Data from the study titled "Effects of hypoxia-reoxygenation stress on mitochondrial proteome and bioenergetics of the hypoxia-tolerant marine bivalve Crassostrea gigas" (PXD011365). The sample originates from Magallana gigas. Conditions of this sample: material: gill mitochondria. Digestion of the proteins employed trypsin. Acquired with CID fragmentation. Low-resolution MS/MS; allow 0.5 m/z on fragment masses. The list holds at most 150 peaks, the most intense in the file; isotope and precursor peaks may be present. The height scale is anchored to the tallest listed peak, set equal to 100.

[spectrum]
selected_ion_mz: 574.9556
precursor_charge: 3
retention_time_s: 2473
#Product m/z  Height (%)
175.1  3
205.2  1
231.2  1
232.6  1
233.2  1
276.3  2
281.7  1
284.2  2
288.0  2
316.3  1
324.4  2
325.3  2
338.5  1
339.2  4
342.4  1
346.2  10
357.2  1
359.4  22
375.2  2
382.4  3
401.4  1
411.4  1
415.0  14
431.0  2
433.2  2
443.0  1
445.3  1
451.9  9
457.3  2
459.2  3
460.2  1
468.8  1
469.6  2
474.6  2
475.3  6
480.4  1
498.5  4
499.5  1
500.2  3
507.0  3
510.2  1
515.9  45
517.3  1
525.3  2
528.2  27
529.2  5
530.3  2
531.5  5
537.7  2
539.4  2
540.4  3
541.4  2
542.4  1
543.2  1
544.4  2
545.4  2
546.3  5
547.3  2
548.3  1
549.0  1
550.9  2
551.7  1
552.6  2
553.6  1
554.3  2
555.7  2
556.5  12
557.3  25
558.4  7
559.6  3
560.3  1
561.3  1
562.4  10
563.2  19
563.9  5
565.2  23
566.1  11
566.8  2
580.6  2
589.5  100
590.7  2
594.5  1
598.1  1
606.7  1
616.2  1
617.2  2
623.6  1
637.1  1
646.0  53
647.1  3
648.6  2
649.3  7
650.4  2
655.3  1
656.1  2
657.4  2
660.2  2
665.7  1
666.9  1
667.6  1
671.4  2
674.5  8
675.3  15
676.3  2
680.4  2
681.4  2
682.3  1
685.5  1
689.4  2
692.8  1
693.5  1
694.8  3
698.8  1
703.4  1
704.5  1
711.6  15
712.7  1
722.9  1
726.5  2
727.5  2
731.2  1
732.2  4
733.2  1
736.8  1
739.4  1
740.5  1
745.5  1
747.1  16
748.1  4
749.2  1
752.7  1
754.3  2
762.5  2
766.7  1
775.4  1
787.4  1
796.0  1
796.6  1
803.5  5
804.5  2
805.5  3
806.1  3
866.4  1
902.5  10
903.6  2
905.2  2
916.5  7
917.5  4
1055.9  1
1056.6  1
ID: ETAMLFKPGVSSEGNR
ID confidence: 99%
Formula: C73H119N21O25S; Explained intensity: 47%; Bonds covered: 12 of 15; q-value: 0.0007; Residues the ladder does not order: E1-T2, G9-V10, G14-N15
Labelled peaks: 175.1 (y1), 346.2 (y3), 475.3 (y4), 562.4 (y5), 649.3 (y6), 325.3 (y6^2), 805.5 (y8), 902.5 (y9), 451.9 (y9^2), 515.9 (y10^2), 589.5 (y11^2), 646.0 (y12^2), 711.6 (y13^2), 747.1 (y14^2), 433.2 (b4), 546.3 (b5), 544.4 (y5-H2O), 675.3 (b6-H2O), 803.5 (b7-H2O), 547.3 (b5 13C), 650.4 (y6 13C), 676.3 (b6-H2O 13C), 804.5 (b7-H2O 13C), 903.6 (y9 13C)